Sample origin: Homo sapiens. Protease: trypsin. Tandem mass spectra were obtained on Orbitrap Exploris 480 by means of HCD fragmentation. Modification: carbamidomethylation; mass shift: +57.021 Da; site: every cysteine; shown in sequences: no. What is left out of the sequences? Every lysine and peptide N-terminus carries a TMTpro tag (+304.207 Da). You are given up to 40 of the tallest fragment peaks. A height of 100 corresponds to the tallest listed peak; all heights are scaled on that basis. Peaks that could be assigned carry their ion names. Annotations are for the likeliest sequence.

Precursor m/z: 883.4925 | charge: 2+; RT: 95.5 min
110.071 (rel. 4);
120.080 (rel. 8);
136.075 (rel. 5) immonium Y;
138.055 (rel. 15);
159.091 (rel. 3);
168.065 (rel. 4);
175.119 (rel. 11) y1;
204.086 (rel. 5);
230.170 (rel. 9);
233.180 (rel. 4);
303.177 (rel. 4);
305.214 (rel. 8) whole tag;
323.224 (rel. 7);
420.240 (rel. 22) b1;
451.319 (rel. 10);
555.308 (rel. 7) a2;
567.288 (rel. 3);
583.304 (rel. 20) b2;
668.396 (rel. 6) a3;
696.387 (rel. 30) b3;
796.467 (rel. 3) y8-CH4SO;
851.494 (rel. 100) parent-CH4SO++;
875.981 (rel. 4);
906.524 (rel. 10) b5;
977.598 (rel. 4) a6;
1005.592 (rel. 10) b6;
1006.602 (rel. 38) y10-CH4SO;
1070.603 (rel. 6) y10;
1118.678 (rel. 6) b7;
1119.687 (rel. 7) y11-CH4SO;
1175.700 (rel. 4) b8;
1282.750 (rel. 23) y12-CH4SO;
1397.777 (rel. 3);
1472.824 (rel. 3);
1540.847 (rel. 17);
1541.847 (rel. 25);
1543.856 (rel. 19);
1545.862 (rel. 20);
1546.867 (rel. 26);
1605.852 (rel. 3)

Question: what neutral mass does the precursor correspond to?
1764.970 Da, which is the difference m/z − 1.00728 multiplied by 2.

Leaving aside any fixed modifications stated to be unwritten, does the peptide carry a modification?
Yes, the peptide has oxidation on M12.

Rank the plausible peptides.
  DYLPLVLGPTAM(ox)R | 99%